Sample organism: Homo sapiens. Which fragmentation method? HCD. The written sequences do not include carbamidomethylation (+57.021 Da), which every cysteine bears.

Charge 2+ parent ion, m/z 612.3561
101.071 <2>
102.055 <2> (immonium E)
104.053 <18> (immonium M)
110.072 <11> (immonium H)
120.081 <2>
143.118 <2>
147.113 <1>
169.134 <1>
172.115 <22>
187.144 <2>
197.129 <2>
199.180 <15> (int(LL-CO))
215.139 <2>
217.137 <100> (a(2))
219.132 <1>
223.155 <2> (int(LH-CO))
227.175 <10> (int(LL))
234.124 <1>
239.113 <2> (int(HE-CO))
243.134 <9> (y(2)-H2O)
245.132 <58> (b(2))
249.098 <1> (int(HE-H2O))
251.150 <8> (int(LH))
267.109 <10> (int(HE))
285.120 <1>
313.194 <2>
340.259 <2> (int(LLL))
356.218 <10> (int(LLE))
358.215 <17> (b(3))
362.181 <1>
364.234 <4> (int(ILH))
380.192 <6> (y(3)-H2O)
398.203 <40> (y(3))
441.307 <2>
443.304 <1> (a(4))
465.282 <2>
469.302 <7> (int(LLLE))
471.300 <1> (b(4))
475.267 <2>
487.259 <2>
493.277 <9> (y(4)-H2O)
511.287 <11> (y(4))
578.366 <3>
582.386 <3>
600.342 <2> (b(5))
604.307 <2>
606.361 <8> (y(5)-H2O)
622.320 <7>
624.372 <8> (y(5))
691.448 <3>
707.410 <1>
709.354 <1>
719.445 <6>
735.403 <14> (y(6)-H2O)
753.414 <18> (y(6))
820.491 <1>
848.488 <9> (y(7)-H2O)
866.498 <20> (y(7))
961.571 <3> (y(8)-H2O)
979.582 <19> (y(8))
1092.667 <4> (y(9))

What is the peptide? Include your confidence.
1. MLLLEILHEI, probability 0.99

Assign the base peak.
m/z 217.137: a(2), the first 2 residues (ML), charge 1+, minus CO.